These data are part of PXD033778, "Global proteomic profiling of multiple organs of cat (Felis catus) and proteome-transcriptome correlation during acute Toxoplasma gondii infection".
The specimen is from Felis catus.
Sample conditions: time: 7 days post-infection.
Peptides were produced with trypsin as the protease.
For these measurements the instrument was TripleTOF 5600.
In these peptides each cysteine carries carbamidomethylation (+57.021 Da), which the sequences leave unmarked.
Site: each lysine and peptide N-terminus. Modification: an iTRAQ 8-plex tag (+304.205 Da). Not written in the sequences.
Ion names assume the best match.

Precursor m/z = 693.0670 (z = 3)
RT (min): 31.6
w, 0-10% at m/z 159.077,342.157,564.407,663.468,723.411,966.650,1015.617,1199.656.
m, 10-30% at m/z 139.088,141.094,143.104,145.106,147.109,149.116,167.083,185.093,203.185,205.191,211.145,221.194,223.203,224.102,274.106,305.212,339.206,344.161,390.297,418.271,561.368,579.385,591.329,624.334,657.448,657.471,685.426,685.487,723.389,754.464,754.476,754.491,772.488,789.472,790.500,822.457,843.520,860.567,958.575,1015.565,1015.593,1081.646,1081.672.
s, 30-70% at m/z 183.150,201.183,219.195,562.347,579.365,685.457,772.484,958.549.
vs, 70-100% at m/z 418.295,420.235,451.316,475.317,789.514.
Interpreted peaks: y1 451.316, y2 579.385, y4 789.514, b1 418.295, b2 475.317, b4 685.457, b5 772.488, b6 843.520, b7 958.549, b8 1015.565, y2-H2O 561.368, y2-NH3 562.347, b5-H2O 754.476, b10-H2O 1199.656, a1 390.297, intact tag 305.212
Top candidate: LGPISADGTTAPLQK, 99%
Mods: only the fixed ones
Molecular formula: C78[13C]14H157N23[15N]2O28
Precursor error: -12.0 ppm
Backbone bonds with an ion: 10 of 14
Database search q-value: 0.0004
Protein match: Tenascin XB (TNXB, A0ABI7YZP1)
Species: Felis catus
Precursor neutral mass: 2076.179 Da